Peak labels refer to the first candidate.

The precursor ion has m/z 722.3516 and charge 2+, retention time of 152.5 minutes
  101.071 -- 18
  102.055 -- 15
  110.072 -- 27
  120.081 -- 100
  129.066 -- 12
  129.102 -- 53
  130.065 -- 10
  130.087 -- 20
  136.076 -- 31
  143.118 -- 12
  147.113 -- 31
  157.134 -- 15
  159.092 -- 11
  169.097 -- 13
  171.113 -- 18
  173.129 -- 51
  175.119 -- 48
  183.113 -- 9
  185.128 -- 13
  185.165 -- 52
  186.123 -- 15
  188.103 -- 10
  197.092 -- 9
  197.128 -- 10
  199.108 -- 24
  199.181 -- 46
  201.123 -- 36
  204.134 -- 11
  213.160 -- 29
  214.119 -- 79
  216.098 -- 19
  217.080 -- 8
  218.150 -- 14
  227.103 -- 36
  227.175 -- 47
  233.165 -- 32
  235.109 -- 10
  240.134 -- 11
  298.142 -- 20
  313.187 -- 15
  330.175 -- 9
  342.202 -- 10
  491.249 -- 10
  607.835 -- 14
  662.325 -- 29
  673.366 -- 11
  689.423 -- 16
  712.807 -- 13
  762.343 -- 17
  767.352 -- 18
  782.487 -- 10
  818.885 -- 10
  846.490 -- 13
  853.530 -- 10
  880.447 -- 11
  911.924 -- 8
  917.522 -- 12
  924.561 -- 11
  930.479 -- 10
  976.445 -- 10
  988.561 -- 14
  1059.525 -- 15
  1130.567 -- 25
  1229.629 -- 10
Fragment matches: 101.071 immonium Q, 102.055 immonium E, 120.081 immonium F, 129.102 y1-H2O, 130.087 y1-NH3, 147.113 y1, 173.129 a2, 183.113 b2-H2O, 201.123 b2, 491.249 y4, 767.352 y6, 880.447 y7
Sequence: SLESFIFETQDK
Assignment confidence: 70%
Could also be: anything else (30%)

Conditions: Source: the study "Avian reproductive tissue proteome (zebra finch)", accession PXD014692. This sample is of Taeniopygia guttata origin. Gonads dounced in RIPA buffer, 150 µg protein run on NuPAGE gel, 4 molecular-weight fractions per sample, in-gel trypsin digestion, StageTip desalting; EASY-nLC 1200 C18 215-min gradient, Q Exactive HF Top20 DDA, MaxQuant LFQ. Sample conditions: run type: fraction series; extract: RIPA buffer protein extract, SDS-PAGE in-gel tryptic digest. The protease here was trypsin. Ions fragmented via HCD.